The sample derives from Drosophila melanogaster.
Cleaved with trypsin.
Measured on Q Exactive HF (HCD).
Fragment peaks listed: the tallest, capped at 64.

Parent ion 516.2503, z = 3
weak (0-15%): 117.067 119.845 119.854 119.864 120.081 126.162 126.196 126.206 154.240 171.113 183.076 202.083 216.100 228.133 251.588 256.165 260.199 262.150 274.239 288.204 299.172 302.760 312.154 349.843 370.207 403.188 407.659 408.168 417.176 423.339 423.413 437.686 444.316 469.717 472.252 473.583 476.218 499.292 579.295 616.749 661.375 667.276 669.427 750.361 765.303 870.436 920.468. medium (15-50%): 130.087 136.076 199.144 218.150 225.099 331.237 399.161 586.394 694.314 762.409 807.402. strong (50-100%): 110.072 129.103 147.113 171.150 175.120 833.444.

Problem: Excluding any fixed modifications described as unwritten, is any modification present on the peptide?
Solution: Yes, it is modified: oxidation on M7 and oxidation on M8.

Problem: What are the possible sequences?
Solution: AQHSNEM[Oxidation]M[Oxidation]AAILAK
Confidence: 99%

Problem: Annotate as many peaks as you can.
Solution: 110.072 immonium H, 129.103 y1-H2O, 130.087 y1-NH3, 147.113 y1, 183.076 b2-NH3, 218.150 y2, 256.165 int. AAI, 331.237 y3, 407.659 b7^2, 444.316 y4, 586.394 y6, 667.276 b6, 669.427 y7-CH4SO

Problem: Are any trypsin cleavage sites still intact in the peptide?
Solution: Missed sites: 0.

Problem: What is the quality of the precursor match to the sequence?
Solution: Taking 516.2499 as the calculated m/z, the error equals +0.7 ppm.

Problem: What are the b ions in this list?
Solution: b6 and b7.

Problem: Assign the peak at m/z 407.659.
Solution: The annotation at m/z 407.659 is b7^2, which stands for the first 7 residues (AQHSNEM), charge 2+.